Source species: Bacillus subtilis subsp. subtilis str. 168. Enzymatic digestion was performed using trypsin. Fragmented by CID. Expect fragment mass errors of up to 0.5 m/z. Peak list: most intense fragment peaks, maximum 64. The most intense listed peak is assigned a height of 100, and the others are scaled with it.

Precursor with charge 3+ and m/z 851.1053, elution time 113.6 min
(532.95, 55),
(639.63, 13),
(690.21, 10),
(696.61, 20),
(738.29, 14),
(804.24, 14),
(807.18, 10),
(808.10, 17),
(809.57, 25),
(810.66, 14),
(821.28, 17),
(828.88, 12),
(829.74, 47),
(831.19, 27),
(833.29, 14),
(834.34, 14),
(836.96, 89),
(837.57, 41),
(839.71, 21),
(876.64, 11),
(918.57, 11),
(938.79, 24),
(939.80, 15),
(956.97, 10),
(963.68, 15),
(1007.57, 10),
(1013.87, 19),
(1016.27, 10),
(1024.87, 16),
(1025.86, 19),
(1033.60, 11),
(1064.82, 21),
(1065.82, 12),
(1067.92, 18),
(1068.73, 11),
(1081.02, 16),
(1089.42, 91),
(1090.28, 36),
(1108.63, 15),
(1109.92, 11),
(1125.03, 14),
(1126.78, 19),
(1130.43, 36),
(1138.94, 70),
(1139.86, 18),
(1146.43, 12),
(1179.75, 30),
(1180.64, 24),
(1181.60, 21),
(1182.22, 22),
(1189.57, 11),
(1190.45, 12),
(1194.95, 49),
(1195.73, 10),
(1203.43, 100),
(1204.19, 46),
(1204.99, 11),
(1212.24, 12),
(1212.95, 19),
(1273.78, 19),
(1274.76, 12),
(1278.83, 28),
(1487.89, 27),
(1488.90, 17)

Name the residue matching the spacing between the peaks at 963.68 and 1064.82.
Gap 101.14: threonine (T), residue mass 101.05.

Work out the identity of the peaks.
876.64 [y7], 963.68 [y8 +S], 1064.82 [y9 +T], 1179.75 [y10 +D], 1278.83 [y11 +V], 1013.87 [y18++], 804.24 [y21+++ +LNR], 639.63 [b5], 696.61 [b6 +G], 809.57 [b7 +I], 938.79 [b8 +E], 1025.86 [b9 +S], 1126.78 [b10 +T], 1273.78 [b11 +F], 1487.89 [b13 +VD], 1024.87 [b18++], 1089.42 [b19++ +E], 1138.94 [b20++ +V], 1203.43 [b21++ +E], 829.74 [b15-H2O++], 532.95 [y9++ or y14-H2O+++], 810.66 [b7 iso1], 939.80 [b8 iso1], 1065.82 [y9 iso1], 1180.64 [y10 iso1], 1274.76 [b11 iso1], 1488.90 [b13 iso1]

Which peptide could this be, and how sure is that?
{"(+43.01)-VLNRLGIESTFVDTSSREEVEK": 0.85, "none of these": 0.15}

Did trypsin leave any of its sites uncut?
After R4 and R17; 2 in total.

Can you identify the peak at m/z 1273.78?
m/z 1273.78 = b11; the first 11 residues (VLNRLGIESTF), charge 1+.

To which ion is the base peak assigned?
The ion at m/z 1203.43 is b21++, corresponding to the first 21 residues (VLNRLGIESTFVDTSSREEVE), charge 2+.

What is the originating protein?
Cystathionine gamma-lyase (mccB, O05394), residues 108 to 129.